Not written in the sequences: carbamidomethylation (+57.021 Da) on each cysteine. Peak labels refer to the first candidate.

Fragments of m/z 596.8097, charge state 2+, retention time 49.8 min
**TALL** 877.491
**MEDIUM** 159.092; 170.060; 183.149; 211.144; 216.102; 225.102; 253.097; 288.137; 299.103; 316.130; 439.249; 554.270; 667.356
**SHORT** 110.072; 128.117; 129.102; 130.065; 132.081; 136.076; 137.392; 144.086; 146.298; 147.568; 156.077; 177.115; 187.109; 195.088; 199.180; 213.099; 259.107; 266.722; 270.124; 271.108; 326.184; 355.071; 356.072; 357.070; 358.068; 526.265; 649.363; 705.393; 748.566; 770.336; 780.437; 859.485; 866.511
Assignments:
y1	156.077
y2	213.099
y3	326.184
y5	554.270
y6	667.356
y7	780.437
y8	877.491
y8^2	439.249
b2	316.130
b4	526.265
y2-H2O	195.088
a2	288.137
internal PL-CO	183.149
internal PL	211.144
Imm-H	110.072
Imm-W	159.092
Best hit: WEPLLNNLGH (0.99)
Modified residues: none
Calculated monoisotopic mass: 1191.6037 Da
Backbone bonds with an ion: 7 of 9
Protein match: Cell division cycle protein 16 homolog (CDC16, Q13042)
Residues whose order the peaks leave open: W1-E2

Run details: Organism(s): Homo sapiens. Dissociation method: HCD.